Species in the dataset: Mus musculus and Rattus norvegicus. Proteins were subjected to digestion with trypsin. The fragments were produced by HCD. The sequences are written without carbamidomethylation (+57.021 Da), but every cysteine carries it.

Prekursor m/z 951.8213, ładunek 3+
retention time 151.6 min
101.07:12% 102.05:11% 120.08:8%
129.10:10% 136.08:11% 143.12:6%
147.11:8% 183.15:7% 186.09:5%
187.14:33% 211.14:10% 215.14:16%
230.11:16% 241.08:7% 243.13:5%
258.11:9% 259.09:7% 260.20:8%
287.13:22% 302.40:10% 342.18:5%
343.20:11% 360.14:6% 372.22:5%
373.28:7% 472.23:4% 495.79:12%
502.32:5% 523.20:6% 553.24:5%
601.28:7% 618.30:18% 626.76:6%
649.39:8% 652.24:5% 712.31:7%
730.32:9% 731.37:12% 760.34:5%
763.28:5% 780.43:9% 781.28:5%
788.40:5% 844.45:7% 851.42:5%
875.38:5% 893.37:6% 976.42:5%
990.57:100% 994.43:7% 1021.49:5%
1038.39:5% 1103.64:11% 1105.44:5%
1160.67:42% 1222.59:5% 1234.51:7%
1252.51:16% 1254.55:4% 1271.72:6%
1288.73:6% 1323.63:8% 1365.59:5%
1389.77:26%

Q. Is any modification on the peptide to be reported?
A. None.

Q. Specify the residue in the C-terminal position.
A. The residue is lysine (K).

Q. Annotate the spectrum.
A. 147.11 = y1, 260.20 = y2, 373.28 = y3, 187.14 = y3²⁺, 502.32 = y4, 649.39 = y5, 780.43 = y6, 990.57 = y8, 495.79 = y8²⁺, 1103.64 = y9, 1160.67 = y10, 1288.73 = y11, 1389.77 = y12, 215.14 = b2, 343.20 = b3, 472.23 = b4, 601.28 = b5, 730.32 = b6, 893.37 = b7, 994.43 = b8, 1252.51 = b10, 1365.59 = b11, 129.10 = y1-H2O, 712.31 = b6-H2O, 875.38 = b7-H2O, 976.42 = b8-H2O, 1234.51 = b10-H2O, 183.15 = int LP-CO, 186.09 = int QG, 211.14 = int LP, 230.11 = int TQ, 241.08 = int EE-H2O, 243.13 = int EL, 258.11 = int QE, 259.09 = int EE, 287.13 = int TQG, 342.18 = int PLM, 360.14 = int TEE, 523.20 = int EEYT, 618.30 = int PLMFE, 731.37 = int PLMFEI, 101.07 = imm Q, 102.05 = imm E, 120.08 = imm F, 136.08 = imm Y

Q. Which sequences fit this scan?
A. TIQEEEYTEELVTQGLPLMFEILK
Confidence: 0.99